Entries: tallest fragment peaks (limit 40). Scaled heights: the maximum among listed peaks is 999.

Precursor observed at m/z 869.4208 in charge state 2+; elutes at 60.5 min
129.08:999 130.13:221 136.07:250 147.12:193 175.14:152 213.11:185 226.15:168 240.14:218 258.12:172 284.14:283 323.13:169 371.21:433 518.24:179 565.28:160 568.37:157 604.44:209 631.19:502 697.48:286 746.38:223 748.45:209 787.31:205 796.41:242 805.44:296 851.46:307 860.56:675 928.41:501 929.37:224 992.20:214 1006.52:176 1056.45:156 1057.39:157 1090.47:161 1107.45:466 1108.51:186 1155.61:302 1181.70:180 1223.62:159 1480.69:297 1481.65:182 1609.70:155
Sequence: KEEEDTFLDLFSHK [99%]
Molecular formula: C78H116N18O27 | Theoretical neutral mass: 1736.8257 Da | Precursor error: +0.8 ppm | Intensity explained: 55% | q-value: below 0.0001 | Stretches of unproven order: E3-D5, F7-L8, D9-L10
Fragment assignments:
| m/z | ion |
|---|---|
| 129.08 | y1-18 |
| 147.12 | y1 |
| 240.14 | b2-18 |
| 258.12 | b2 |
| 284.14 | y2 |
| 371.21 | y3 |
| 518.24 | y4 |
| 631.19 | b5 |
| 746.38 | y6 |
| 796.41 | b13^2+ or y13-18^2+ |
| 805.44 | y13^2+ |
| 860.56 | prec-18^2+ |
| 1006.52 | y8 |
| 1090.47 | b9-17 |
| 1107.45 | b9 or y9 |
| 1480.69 | y12 |
| 1481.65 | y12 13C |
| 1609.70 | y13 |

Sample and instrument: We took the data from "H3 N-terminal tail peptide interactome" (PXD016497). This one is from Xenopus laevis. Recorded for this sample: material: egg extract; extract: biotinylated H3.3 N-terminal tail peptide pull-down, streptavidin beads. The protease here was trypsin. Acquired on Orbitrap Fusion with HCD. Fragment tolerance: 0.5 m/z.